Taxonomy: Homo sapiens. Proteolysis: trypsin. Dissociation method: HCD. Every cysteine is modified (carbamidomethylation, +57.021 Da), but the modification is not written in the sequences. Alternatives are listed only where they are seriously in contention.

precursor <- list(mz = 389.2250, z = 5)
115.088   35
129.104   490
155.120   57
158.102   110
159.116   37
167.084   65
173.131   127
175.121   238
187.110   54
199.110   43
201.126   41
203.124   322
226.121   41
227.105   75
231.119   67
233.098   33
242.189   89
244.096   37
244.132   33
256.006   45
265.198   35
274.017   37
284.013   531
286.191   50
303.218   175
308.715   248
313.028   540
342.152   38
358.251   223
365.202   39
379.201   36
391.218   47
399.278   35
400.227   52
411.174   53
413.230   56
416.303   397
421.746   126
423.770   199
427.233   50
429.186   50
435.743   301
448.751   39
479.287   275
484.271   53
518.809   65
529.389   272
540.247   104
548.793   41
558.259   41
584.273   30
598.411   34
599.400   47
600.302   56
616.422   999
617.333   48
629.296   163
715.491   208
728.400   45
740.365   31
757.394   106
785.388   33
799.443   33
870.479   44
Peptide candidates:
* LKDQDKAAPEMVSLLKR	99%
Formula: C84H148N24O26S
Precursor mass error: +8.7 ppm
Matched intensity: 63%
Backbone bonds with an ion: 13 of 16
Taxon: Homo sapiens
Precursor neutral mass: 1941.089 Da
Residues the ladder does not order: L1-K2, D3-D5
Ion assignments: 159.116 [VS-28 internal], 173.131 [SL-28 internal], 175.121 [y1], 187.110 [VS internal], 199.110 [PE-28 internal], 201.126 [SL internal], 203.124 [MV-28 internal], 227.105 [PE internal], 231.119 [MV internal], 242.189 [b2], 244.096 [DQ internal], 244.132 [KD internal], 265.198 [y4(2+)], 286.191 [y2-17], 303.218 [y2], 308.715 [y5(2+)], 358.251 [y6(2+)], 391.218 [b7-18(2+)], 399.278 [y3-17], 400.227 [b7(2+)], 416.303 [y3], 423.770 [y7(2+)], 427.233 [b8-17(2+)], 429.186 [APEM internal], 435.743 [b8(2+)], 479.287 [y8-18(2+)], 484.271 [b9(2+)], 529.389 [y4], 548.793 [b10(2+)], 598.411 [y5-18], 599.400 [y5-17], 600.302 [b5], 616.422 [y5], 715.491 [y6], 728.400 [b6], 799.443 [b7], 870.479 [b8]